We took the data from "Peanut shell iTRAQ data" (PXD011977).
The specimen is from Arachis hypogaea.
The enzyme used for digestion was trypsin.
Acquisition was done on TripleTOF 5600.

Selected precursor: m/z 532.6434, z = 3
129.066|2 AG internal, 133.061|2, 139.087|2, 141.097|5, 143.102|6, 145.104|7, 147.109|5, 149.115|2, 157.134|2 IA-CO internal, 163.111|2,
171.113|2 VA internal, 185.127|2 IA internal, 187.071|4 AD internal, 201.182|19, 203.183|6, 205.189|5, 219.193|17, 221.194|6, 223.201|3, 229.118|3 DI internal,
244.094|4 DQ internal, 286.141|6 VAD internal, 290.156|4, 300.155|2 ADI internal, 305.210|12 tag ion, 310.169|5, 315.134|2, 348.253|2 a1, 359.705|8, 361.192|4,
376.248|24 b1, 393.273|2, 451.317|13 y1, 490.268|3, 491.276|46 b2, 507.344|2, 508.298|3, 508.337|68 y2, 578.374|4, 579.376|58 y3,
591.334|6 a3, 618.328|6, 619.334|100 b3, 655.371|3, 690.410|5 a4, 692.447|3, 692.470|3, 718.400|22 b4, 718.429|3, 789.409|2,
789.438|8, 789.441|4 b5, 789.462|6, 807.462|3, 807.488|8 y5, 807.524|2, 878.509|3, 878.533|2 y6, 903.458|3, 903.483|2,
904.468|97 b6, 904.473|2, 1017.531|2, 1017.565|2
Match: [+304.2054]-ADQVADIAGK[+304.2054], 99%
Modifications: an iTRAQ 8-plex tag on the N-terminus and an iTRAQ 8-plex tag on K10 | Precursor error: -3.5 ppm | Intensity explained: 74% | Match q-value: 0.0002 | Precursor neutral mass: 1594.908 Da | Residues the ladder does not order: none